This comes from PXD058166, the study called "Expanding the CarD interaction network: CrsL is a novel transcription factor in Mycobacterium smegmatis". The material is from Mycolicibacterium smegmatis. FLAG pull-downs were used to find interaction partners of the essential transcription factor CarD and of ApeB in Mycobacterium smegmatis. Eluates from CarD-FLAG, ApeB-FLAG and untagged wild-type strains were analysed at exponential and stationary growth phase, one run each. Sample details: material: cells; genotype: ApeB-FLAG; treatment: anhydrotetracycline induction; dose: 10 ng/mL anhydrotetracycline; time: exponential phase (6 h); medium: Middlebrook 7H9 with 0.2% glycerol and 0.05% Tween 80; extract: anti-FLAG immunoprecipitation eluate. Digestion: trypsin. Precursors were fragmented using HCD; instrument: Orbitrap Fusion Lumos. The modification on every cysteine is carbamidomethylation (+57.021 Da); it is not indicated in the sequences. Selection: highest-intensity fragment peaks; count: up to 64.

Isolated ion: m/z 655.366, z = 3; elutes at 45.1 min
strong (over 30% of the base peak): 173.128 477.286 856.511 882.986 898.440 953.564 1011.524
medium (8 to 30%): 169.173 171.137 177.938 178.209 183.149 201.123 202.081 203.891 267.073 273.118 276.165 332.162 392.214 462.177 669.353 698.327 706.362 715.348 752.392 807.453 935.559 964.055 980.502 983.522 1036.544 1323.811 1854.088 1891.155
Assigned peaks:
  856.511 y_7
  953.564 y_8 +P
  477.286 y_8^2+
  201.123 b_2 +SL
  898.440 b_7
  1011.524 b_8 +L
  935.559 y_8-H2O
  173.128 a_2
  983.522 a_8
  698.327 int(PREWE)
Assignment: SLPREWELPPIEELKK (0.90)
Mods: none; Chemical formula: C91H146N22O26; Theoretical neutral mass: 1963.0779 Da; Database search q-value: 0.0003; Protein match: Geranylgeranyl reductase (MSMEI_0998, I7G7T9); Position in protein: 249-264; Organism: Mycolicibacterium smegmatis; Precursor neutral mass: 1963.076 Da